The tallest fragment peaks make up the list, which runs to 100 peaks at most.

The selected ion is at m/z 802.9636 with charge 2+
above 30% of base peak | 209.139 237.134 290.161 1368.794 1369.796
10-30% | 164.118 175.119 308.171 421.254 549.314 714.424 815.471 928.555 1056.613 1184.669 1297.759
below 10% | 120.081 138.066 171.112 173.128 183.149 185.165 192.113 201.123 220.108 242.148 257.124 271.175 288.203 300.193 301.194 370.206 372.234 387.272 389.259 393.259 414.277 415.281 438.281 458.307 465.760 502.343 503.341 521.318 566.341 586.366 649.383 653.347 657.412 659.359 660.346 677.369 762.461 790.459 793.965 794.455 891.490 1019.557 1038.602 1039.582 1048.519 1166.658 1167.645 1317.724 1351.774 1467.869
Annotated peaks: 175.119 = y1, 288.203 = y2, 387.272 = y3, 458.307 = y4, 586.366 = y5, 714.424 = y7, 815.471 = y8, 928.555 = y9, 1056.613 = y10, 1184.669 = y11, 1297.759 = y12, 649.383 = y12^2, 1368.794 = y13, 1467.869 = y14, 237.134 = b2, 308.171 = b3, 421.254 = b4, 549.314 = b5, 677.369 = b6, 790.459 = b7, 1019.557 = b10, 1317.724 = b13, 659.359 = b13^2, 271.175 = y2-17, 1038.602 = y10-18, 1039.582 = y10-17, 1166.658 = y11-18, 1167.645 = y11-17, 1351.774 = y13-17, 290.161 = b3-18, 660.346 = b6-17, 465.760 = b9-18^2, 209.139 = a2, 393.259 = a4, 521.318 = a5, 762.461 = a7, 793.965 = prec-18^2, 794.455 = prec-17^2, 171.112 = internal VA, 242.148 = internal LQ, 257.124 = internal QQ, 370.206 = internal LQQ, 1369.796 = y13+i
Call: HVALQQLTGAQAVIR, 0.99
Modified residues: none
Molecular formula: C70H121N23O20
Mass error: -2.0 ppm
Explained intensity: 91%
Cleavages seen: 13 of 14
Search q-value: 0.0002
Source protein: Acetolactate synthase large subunit IlvB1 (ilvB1, P9WG41)
Residues: 32-46
Taxon: Mycobacterium tuberculosis
Precursor neutral mass: 1603.913 Da

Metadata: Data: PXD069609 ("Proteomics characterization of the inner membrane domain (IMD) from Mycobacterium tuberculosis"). Species sampled: Mycobacterium tuberculosis TBR27. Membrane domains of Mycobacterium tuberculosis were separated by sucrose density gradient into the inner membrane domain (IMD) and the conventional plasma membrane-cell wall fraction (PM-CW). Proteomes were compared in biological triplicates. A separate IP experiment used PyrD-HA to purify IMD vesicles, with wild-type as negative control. Enzymatic digestion was performed using trypsin. Note that the instrument was Q Exactive.